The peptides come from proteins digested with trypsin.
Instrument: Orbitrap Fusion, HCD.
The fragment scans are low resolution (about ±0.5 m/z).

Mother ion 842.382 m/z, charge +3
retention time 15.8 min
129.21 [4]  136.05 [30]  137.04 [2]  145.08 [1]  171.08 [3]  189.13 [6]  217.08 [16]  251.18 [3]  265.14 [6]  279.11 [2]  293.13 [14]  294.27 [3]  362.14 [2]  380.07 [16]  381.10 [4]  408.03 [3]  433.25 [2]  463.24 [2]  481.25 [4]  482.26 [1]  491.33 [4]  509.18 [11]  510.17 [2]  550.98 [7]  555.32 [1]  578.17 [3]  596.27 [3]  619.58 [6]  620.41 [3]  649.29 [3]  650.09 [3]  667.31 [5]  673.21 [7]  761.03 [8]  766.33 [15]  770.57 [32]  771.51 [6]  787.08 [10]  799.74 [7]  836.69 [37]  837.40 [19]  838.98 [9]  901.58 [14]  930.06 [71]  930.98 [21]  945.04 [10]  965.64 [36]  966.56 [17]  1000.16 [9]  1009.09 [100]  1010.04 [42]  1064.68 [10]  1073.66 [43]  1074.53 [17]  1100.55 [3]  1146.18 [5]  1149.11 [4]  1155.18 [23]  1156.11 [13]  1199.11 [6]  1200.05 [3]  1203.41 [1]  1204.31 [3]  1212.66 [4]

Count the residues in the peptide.
Peptide length = 23 residues.

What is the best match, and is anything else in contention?
TDYESAGDNATYHGTKGEHTSRK
Probability: 99%

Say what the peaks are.
136.05 is Y immonium, 189.13 is a2, 217.08 is b2, 362.14 is b3-H2O, 380.07 is b3, 381.10 is b3 isotope, 491.33 is y4, 509.18 is b4, 510.17 is b4 isotope, 550.98 is y10^2, 578.17 is b5-H2O, 596.27 is b5, 619.58 is y11^2, 649.29 is b6-H2O, 667.31 is b6, 770.57 is y21^3, 787.08 is y14^2, 836.69 is prec-H2O^3, 901.58 is y16^2, 930.06 is y17^2, 965.64 is y18^2, 1000.16 is y19-H2O^2, 1009.09 is y19^2, 1064.68 is y20-H2O^2, 1073.66 is y20^2, 1100.55 is y10, 1146.18 is y21-H2O^2, 1155.18 is y21^2, 1212.66 is y22^2

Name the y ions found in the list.
y4, y10, y11, y14, y16, y17, y18, y19, y20, y21 and y22.

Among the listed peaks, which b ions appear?
b2, b3, b4, b5 and b6.

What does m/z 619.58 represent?
m/z 619.58 corresponds to y11^2, i.e. the last 11 residues (HGTKGEHTSRK), charge 2+.